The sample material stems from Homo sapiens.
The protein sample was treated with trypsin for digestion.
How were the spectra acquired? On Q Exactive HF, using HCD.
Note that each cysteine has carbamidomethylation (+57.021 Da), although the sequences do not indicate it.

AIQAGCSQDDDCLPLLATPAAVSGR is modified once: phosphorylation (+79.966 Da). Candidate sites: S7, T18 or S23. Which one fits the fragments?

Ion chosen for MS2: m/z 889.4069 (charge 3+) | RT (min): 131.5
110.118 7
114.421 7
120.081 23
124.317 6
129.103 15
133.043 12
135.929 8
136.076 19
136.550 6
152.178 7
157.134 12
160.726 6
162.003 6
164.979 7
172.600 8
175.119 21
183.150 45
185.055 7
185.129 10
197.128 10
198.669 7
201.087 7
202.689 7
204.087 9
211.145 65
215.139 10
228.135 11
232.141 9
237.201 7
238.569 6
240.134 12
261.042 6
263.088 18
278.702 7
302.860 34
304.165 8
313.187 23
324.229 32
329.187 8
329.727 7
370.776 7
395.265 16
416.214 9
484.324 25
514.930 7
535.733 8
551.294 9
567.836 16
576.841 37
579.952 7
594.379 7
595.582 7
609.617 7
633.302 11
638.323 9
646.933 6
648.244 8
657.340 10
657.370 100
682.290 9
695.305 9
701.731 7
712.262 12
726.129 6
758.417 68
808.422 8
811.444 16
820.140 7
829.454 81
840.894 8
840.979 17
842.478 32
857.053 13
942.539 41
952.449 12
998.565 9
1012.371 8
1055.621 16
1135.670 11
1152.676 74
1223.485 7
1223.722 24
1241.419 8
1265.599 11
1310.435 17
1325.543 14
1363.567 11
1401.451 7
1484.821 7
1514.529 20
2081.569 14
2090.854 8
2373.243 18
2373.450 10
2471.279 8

Judged by y8 at 758.417, y9 at 829.454 and y12 at 1152.676, the fit is to S7 and not to T18. S7 fits y7 at 657.370, y9 at 829.454 and y12 at 1152.676; the alternative, S23, fails to. The modification lies on S7, hence AIQAGCS[Phospho]QDDDCLPLLATPAAVSGR.

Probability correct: 99%
Explained peaks: Imm-C(cam) 133.043; a2 157.134; y1 175.119; b2 185.129; y2 232.141; internal PAA 240.134; b3 313.187; internal LPL 324.229; y7(2+) 329.187; internal PLLA 395.265; y12-H2O(2+) 567.836; y12(2+) 576.841; y7 657.370; y8 758.417; y9-H2O 811.444; y9 829.454; y10 942.539; y11 1055.621; y12 1152.676; b11 1241.419; b12 1401.451; b13 1514.529